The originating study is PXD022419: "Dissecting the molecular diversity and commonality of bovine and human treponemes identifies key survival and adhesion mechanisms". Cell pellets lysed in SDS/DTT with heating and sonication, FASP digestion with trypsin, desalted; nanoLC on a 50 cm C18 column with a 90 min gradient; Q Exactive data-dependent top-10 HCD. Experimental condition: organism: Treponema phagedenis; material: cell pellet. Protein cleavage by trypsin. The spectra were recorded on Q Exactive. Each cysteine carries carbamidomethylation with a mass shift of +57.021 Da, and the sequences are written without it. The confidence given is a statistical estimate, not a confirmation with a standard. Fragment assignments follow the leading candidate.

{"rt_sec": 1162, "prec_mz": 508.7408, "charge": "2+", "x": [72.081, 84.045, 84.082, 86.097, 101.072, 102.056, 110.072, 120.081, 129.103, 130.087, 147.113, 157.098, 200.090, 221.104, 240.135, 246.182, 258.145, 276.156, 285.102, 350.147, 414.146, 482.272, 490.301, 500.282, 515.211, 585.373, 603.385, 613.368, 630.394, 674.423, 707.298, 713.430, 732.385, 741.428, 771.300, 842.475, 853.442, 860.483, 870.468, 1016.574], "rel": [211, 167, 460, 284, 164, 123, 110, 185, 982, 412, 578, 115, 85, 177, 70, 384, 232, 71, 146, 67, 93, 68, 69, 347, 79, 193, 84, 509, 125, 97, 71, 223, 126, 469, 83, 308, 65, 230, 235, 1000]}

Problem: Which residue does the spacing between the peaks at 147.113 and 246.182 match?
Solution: That is a gap of 99.069, so it matches valine (V) (residue mass 99.068).

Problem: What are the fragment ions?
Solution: 147.113 y1 +K, 246.182 y2 +V, 732.385 y6, 285.102 b2 +M[Oxidation]H, 414.146 b3 +E, 771.300 b6 +LED, 129.103 y1-H2O, 130.087 y1-NH3, 221.104 b2-CH4SO, 350.147 b3-CH4SO, 707.298 b6-CH4SO, 72.081 imm V, 84.045 imm E-H2O, 84.082 imm K-NH3, 86.097 imm L/I, 102.056 imm E, 110.072 imm H

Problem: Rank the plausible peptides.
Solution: M[Oxidation]HELEDVK (0.99)

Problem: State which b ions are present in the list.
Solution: b2, b3 and b6.

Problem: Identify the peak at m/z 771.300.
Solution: At m/z 771.300: b6, corresponding to the first 6 residues (MHELED), charge 1+.

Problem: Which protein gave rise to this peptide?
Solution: Butyryl-CoA:acetate CoA-transferase (cat, A0A0B7GYD7, Treponema phagedenis), residues 47 to 54.